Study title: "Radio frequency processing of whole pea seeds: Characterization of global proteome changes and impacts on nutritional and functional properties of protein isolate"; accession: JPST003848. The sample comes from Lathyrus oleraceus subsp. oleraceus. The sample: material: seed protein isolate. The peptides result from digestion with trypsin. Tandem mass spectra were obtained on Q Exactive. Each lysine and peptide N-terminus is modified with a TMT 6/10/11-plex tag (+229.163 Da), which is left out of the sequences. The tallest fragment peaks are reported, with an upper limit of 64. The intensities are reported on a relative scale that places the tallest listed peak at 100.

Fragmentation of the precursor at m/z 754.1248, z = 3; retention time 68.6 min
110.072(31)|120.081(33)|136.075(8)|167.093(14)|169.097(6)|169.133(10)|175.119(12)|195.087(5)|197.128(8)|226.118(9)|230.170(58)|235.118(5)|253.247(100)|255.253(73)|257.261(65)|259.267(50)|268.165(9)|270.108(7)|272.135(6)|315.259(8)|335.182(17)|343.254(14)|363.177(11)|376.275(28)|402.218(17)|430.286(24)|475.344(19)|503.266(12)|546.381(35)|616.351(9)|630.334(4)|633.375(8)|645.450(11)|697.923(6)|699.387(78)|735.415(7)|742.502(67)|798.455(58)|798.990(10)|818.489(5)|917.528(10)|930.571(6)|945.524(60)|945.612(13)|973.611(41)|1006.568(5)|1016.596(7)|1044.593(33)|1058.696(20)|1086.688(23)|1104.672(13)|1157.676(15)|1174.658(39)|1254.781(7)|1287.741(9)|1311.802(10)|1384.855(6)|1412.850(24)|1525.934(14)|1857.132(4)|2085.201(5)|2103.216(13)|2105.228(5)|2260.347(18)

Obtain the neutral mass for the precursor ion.
Multiplying (m/z − 1.00728) by 3 gives a neutral mass of 2259.353 Da.

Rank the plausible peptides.
* GDTIKLPAGTIAYLVNR (90%)

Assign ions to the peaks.
- immonium Y, 136.075
- y1, 175.119
- whole tag, 230.170
- y2-NH3, 272.135
- b2, 402.218
- b3, 503.266
- b4, 616.351
- b10-H2O++, 697.923
- y6, 735.415
- b12++, 798.990
- a5, 945.612
- b5, 973.611
- y9, 1006.568
- a6, 1058.696
- b6, 1086.688
- y11, 1174.658
- b8, 1254.781
- y12, 1287.741
- b9, 1311.802
- a10, 1384.855
- b10, 1412.850
- b11, 1525.934
- prec, 2260.347